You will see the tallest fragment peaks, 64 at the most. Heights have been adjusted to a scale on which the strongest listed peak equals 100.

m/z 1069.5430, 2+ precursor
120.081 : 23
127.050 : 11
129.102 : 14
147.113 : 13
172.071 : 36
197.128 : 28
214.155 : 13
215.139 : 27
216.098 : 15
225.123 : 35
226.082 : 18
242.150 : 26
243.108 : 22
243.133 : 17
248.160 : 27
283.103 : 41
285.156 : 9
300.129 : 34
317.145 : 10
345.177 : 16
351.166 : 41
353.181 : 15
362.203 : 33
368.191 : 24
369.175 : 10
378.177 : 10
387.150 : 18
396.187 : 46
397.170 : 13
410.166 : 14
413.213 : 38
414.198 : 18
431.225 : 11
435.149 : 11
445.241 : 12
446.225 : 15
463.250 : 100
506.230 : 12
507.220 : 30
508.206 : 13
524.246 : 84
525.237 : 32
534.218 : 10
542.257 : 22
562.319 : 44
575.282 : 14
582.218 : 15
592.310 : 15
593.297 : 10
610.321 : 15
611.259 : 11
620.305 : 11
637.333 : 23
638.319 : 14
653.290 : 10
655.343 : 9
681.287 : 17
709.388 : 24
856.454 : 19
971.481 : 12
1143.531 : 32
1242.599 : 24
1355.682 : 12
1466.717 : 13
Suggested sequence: ELGNQIQIVGDDFFVTNTK 99%
Mods: none
Elemental formula: C95H148N24O32
Matched intensity: 69%
Cleavages seen: 15 of 18
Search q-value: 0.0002
Protein match: Enolase (eno, Q73P50)
Measured neutral mass: 2137.071 Da
Residues the ladder does not order: E1-L2, G3-N4, G10-D11
Fragment ions: 120.081 (F immonium); 129.102 (y1-18); 147.113 (y1); 172.071 (GN internal); 214.155 (QI-28 internal); 215.139 (a2); 216.098 (TN internal); 225.123 (b2-18); 242.150 (QI internal); 243.108 (NQ internal); 243.133 (b2); 248.160 (y2); 285.156 (LGN internal); 300.129 (GNQ internal); 317.145 (TNT internal); 345.177 (y3-17); 362.203 (y3); 387.150 (VGDD internal); 396.187 (b4-18); 397.170 (b4-17); 413.213 (LGNQ internal); 414.198 (b4); 435.149 (GDDF internal); 445.241 (y4-18); 446.225 (y4-17); 463.250 (y4); 524.246 (b5-18); 542.257 (b5); 562.319 (y5); 637.333 (b6-18); 638.319 (b6-17); 655.343 (b6); 709.388 (y6); 856.454 (y7); 971.481 (y8); 1143.531 (y10); 1242.599 (y11); 1355.682 (y12); 1466.717 (y13-17)

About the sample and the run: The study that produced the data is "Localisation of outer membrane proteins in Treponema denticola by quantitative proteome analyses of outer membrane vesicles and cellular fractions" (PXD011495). The sample under study is from Treponema denticola ATCC 35405. Sample details: strain: ATCC 35405. Protease used: trypsin. Measurements were performed with Q Exactive as the instrument.